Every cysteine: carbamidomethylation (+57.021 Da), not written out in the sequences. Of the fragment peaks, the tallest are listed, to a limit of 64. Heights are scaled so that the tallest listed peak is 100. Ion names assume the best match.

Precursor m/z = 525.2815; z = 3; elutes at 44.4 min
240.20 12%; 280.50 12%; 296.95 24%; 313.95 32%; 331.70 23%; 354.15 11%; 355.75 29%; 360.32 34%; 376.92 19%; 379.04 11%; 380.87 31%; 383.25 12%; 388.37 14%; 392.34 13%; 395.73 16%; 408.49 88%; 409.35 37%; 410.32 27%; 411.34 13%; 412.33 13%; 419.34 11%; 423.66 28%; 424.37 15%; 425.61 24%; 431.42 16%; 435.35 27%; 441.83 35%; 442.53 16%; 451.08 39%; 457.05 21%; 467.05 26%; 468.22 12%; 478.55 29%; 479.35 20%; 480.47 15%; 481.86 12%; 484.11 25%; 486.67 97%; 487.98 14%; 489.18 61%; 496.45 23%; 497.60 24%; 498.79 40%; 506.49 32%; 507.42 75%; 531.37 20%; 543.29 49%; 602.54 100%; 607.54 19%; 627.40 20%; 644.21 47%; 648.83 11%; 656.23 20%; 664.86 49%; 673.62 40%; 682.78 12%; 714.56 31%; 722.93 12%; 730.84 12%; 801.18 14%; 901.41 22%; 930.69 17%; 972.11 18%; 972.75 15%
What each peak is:
y4 360.32
b8++ 451.08
b9++ 486.67
y5 489.18
b5 531.37
b10++ 543.29
y6 602.54
b13++ or y13++ 664.86
y7 673.62
b8 901.41
y9 930.69
b9 972.75
Best match: M(ox)VGNIIEQALEGGVK
P(correct): 99%
Mods: oxidation on M1
Formula: C67H116N18O23S
Precursor error: +2.9 ppm
Matched intensity: 31%
Peptide ends: one end was not made by the enzyme

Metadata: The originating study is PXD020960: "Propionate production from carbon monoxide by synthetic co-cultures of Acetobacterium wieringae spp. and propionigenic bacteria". The study's record names Acetobacterium wieringae and Anaerotignum neopropionicum DSM 3847. enzyme=trypsin. Instrument and fragmentation method: LTQ Orbitrap, CID. Low-resolution MS/MS; allow 0.5 m/z on fragment masses.